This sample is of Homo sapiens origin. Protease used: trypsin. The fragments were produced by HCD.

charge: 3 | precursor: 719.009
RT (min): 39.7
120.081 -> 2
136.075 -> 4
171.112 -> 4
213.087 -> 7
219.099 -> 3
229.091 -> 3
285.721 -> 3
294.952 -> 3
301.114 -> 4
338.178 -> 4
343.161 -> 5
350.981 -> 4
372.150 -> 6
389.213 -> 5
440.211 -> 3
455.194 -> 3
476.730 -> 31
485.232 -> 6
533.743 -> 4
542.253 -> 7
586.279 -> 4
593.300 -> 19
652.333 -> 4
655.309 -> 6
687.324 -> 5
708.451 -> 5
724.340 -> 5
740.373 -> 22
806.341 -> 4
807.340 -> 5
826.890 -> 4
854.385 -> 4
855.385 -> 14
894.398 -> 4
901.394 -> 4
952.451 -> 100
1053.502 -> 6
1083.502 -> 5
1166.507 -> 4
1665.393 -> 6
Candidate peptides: {"IGGDAATTVNNSTPDFGFGGQK as its M+1 isotope": "probable, 90%"}
Formula: C92H140N26O34
Explained intensity: 72%
Bond coverage: 11 of 21
Source protein: Far upstream element-binding protein 2 (KHSRP, Q92945)
Protein's organism: Homo sapiens
Precursor neutral mass: 2154.005 Da (M+1 peak)
Stretches of unproven order: I1-G2, G3-D4, V9-S12, G17-F18, G19-K22
Ions assigned: 120.081 is immonium F, 171.112 is b2, 213.087 is int. PD, 229.091 is int. NN, 301.114 is int. GGDA, 343.161 is b4, 389.213 is y4, 476.730 is y9++, 485.232 is b6, 586.279 is b7, 593.300 is y6, 687.324 is b8, 740.373 is y7, 826.890 is y16-NH3++, 855.385 is y8, 952.451 is y9, 1053.502 is y10, 1083.502 is b12-H2O